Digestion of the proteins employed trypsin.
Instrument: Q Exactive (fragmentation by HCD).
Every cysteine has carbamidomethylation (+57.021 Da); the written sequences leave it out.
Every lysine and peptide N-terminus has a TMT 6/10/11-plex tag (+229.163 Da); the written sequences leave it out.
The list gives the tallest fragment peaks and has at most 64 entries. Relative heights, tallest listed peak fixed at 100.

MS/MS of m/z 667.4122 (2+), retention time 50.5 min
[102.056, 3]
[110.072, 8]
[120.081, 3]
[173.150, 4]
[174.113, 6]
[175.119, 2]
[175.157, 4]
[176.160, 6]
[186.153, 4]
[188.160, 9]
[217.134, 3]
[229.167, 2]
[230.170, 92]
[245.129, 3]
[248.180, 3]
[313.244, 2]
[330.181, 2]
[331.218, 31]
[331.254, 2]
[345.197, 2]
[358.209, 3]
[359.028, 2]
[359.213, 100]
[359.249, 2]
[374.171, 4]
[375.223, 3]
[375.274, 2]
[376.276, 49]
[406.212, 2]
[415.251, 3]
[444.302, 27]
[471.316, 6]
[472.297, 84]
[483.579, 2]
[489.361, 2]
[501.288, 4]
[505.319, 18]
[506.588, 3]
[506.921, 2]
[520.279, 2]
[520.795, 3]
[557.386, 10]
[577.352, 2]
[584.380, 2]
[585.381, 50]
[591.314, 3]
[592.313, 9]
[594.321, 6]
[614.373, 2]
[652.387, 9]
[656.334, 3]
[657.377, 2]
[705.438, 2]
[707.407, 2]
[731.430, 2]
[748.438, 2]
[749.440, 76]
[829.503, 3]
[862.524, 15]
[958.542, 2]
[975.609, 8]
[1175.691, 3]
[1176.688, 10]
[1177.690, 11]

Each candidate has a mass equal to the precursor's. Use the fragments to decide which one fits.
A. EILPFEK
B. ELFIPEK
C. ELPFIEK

A (EILPFEK).

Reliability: very strong
Annotation: {"102.056": "E immonium", "120.081": "F immonium", "217.134": "internal PF-CO", "230.170": "tag ion", "245.129": "internal PF", "331.218": "a1", "359.213": "b1", "359.249": "y1-NH3", "374.171": "internal PFE", "375.223": "y4^2", "376.276": "y1", "444.302": "a2", "472.297": "b2", "505.319": "y2", "557.386": "a3", "585.381": "b3", "652.387": "y3", "731.430": "y4-H2O", "749.440": "y4", "829.503": "b5", "862.524": "y5", "958.542": "b6", "975.609": "y6"}